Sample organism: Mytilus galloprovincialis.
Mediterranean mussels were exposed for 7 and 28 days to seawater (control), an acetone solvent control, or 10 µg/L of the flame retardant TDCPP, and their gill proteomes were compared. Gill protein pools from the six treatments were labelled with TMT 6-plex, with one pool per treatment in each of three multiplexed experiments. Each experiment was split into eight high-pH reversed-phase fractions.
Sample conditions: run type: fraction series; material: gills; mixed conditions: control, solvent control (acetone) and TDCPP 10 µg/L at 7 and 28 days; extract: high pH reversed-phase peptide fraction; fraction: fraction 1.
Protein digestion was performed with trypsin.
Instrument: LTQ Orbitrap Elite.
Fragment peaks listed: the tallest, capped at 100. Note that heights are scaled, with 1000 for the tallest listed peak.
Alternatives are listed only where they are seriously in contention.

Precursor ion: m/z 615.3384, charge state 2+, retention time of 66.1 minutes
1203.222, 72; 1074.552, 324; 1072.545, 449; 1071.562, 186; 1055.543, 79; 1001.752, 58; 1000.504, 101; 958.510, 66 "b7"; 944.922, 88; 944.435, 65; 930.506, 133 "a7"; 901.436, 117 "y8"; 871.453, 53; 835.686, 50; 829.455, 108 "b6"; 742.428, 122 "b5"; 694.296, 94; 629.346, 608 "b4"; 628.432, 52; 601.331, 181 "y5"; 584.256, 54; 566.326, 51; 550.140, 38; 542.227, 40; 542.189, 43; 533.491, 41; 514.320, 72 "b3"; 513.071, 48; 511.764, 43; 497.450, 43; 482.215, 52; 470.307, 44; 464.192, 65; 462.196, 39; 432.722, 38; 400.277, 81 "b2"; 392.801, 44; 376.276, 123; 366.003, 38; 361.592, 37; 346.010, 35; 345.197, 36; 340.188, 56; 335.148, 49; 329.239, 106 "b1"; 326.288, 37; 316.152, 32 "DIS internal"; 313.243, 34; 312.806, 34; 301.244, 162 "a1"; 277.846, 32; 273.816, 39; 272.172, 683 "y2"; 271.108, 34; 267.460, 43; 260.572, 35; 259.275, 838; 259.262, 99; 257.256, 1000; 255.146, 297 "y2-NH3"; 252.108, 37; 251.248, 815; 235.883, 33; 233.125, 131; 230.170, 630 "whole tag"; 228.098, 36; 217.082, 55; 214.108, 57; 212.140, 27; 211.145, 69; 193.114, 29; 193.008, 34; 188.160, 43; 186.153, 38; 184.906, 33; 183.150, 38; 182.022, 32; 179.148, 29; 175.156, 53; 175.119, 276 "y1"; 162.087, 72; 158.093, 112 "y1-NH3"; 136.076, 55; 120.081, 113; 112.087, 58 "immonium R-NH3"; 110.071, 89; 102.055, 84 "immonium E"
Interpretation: [+229.1629]-VANDISEPR
Estimated probability: 0.99
Modifications: a TMT 6/10/11-plex tag on the N-terminus; Formula: C49[13C]4H89N14[15N]O18; Precursor error: +0.6 ppm; Backbone bonds with an ion: 8 of 8; Source protein: Cilia- and flagella-associated protein 46 (MGAL_10B045638, A0A8B6CHP5); Precursor neutral mass: 1228.662 Da; Stretches of unproven order: none